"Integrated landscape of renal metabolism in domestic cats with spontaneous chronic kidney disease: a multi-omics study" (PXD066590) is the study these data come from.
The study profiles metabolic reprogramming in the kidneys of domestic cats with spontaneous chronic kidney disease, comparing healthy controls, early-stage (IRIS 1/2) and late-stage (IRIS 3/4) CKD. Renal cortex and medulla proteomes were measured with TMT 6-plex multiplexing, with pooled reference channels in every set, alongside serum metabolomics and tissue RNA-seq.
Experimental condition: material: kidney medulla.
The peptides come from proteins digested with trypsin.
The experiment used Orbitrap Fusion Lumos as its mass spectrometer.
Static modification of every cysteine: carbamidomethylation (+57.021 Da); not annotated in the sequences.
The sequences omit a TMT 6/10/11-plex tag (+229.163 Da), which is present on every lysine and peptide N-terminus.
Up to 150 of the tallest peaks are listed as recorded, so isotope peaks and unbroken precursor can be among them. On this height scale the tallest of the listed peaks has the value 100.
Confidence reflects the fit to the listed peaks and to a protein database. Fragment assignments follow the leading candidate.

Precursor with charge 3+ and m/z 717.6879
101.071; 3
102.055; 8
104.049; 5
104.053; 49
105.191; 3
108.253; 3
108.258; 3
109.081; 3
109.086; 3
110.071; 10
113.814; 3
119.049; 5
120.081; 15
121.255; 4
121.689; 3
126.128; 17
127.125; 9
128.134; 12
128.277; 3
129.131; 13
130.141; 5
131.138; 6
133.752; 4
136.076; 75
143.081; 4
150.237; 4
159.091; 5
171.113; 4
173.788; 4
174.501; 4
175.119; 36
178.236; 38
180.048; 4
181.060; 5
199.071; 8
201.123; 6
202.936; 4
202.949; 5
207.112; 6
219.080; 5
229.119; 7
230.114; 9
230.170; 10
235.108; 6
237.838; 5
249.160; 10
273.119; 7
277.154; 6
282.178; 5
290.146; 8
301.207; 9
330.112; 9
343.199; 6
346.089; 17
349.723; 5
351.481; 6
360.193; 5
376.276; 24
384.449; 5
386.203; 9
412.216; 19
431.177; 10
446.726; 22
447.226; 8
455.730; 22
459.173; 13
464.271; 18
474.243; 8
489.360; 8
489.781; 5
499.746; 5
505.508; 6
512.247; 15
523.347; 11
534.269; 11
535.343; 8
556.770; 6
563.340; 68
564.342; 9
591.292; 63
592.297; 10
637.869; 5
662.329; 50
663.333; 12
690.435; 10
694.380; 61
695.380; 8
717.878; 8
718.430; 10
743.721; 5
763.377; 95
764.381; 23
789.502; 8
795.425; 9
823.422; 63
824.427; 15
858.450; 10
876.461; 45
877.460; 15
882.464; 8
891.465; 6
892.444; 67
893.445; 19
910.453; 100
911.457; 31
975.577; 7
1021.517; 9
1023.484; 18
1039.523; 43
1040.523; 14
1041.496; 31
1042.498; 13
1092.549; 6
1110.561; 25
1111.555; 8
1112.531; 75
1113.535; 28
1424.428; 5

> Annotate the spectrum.
175.119 = y1 +R; 290.146 = y2 +D; 534.269 = y4 +ML; 591.292 = y5 +G; 662.329 = y6 +A; 763.377 = y7 +T; 876.461 = y8 +L; 1039.523 = y9 +Y; 1110.561 = y10 +A; 301.207 = b1 +A; 464.271 = b2 +Y; 563.340 = b3 +V; 694.380 = b4 +M; 823.422 = b5 +E; 910.453 = b6 +S; 1041.496 = b7 +M; 1112.531 = b8 +A; 273.119 = y2-NH3; 386.203 = y3-NH3; 858.450 = y8-H2O; 1021.517 = y9-H2O; 1092.549 = y10-H2O; 892.444 = b6-H2O; 1023.484 = b7-H2O; 535.343 = a3; 795.425 = a5; 882.464 = a6; 201.123 = internal LD-CO; 207.112 = internal AY-CO; 219.080 = internal SM; 229.119 = internal LD; 230.114 = internal TAG; 235.108 = internal AY; 249.160 = internal YL-CO; 277.154 = internal YL; 343.199 = internal LTAG; 102.055 = immonium E; 104.053 = immonium M; 136.076 = immonium Y; 230.170 = whole tag; 126.128 = reporter; 127.125 = reporter; 128.134 = reporter; 129.131 = reporter; 130.141 = reporter; 131.138 = reporter; 564.342 = b3 iso1; 592.297 = y5 iso1; 663.333 = y6 iso1; 695.380 = b4 iso1; 764.381 = y7 iso1; 824.427 = b5 iso1; 877.460 = y8 iso1; 893.445 = b6-H2O iso1; 911.457 = b6 iso1; 1040.523 = y9 iso1; 1042.498 = b7 iso1; 1111.555 = y10 iso1; 1113.535 = b8 iso1

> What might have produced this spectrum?
AYVMESMAYLTAGMLDR
Probability: 99%

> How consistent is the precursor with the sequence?
The calculated value is m/z 717.6877, and the resulting error is +0.3 ppm.

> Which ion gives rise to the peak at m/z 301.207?
The ion at m/z 301.207 is b1, corresponding to the first residue (A), charge 1+.

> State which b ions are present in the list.
b1, b2, b3, b4, b5, b6, b7 and b8.

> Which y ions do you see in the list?
y1, y2, y4, y5, y6, y7, y8, y9 and y10.